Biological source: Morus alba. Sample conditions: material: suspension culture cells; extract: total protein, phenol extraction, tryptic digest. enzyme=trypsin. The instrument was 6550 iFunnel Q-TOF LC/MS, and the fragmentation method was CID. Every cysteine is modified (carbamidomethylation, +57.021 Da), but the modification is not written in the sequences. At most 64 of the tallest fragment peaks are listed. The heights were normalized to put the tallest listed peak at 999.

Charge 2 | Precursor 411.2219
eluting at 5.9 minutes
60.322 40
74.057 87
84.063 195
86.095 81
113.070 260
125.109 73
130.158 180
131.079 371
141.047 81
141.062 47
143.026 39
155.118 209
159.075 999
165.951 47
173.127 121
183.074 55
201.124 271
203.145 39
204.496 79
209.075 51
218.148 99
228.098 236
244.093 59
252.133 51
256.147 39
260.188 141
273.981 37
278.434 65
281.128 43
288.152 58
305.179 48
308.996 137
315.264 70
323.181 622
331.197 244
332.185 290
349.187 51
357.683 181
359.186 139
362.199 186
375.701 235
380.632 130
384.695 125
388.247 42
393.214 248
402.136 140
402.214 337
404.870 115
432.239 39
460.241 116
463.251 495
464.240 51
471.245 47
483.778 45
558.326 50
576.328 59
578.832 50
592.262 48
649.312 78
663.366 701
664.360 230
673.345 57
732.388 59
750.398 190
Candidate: ASSITGSAK
Confidence: 0.99
Modified residues: none; Elemental formula: C33H60N10O14; Intensity explained: 61%; Bonds covered: 7 of 8; Protein match: Uncharacterized protein (L484_001899, W9RXE9); Residues: 42-50; Neutral mass: 820.429 Da
Fragment matches: 86.10 is immonium L/I, 131.08 is a(2)+, 141.06 is b(2)-H2O+, 159.08 is b(2)+, 201.12 is y(2)-NH3+, 218.15 is y(2)+, 228.10 is b(3)-H2O+, 288.15 is y(3)-NH3+, 305.18 is y(3)+, 323.18 is y(7)-H2O++, 331.20 is a(4)+, 332.19 is y(7)++, 359.19 is b(4)+, 362.20 is y(4)+, 375.70 is y(8)++, 402.21 is prec-H2O++, 432.24 is a(5)+, 460.24 is b(5)+, 463.25 is y(5)+, 558.33 is y(6)-H2O+, 576.33 is y(6)+, 663.37 is y(7)+, 732.39 is y(8)-H2O+, 750.40 is y(8)+